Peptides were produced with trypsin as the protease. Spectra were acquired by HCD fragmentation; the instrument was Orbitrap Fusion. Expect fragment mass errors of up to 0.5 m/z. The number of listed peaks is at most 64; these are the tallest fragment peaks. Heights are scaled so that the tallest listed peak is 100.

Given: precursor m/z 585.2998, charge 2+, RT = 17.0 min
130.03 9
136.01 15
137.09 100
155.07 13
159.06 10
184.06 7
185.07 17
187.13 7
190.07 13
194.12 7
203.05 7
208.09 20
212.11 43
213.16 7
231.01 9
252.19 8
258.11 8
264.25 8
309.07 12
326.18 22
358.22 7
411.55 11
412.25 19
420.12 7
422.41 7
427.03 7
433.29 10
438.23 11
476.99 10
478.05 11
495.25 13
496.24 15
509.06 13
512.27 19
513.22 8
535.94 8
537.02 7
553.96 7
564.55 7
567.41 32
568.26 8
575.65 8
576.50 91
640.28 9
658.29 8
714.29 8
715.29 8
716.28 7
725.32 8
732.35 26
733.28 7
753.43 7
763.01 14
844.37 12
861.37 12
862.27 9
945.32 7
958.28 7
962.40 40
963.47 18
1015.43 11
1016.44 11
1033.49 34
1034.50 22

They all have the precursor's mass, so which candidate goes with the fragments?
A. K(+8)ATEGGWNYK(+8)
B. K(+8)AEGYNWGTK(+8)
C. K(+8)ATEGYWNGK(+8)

Final answer: C, K(+8)ATEGYWNGK(+8). Ion matches (b and y): 11 for A, 5 for B and 17 for C.

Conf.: 99%
Ion assignments:
m/z 137.09: y1-H2O
m/z 576.50: prec-H2O²⁺
m/z 212.11: y2
m/z 962.40: y8
m/z 1033.49: y9
m/z 732.35: y6
m/z 326.18: y3
m/z 1034.50: y9 iso1
m/z 208.09: b2
m/z 512.27: y4
m/z 963.47: y8 iso1
m/z 136.01: imm(Y)
m/z 495.25: b5
m/z 190.07: b2-H2O
m/z 155.07: y1
m/z 844.37: b7
m/z 309.07: b3 or y3-NH3
m/z 861.37: y7
m/z 438.23: b4
m/z 1016.44: y9-NH3
m/z 1015.43: b9
m/z 159.06: imm(W)
m/z 640.28: b6-H2O
m/z 714.29: y6-H2O
m/z 658.29: b6
m/z 513.22: y4 iso1
m/z 194.12: y2-H2O
m/z 733.28: y6 iso1
m/z 958.28: b8
m/z 945.32: y8-NH3
m/z 420.12: b4-H2O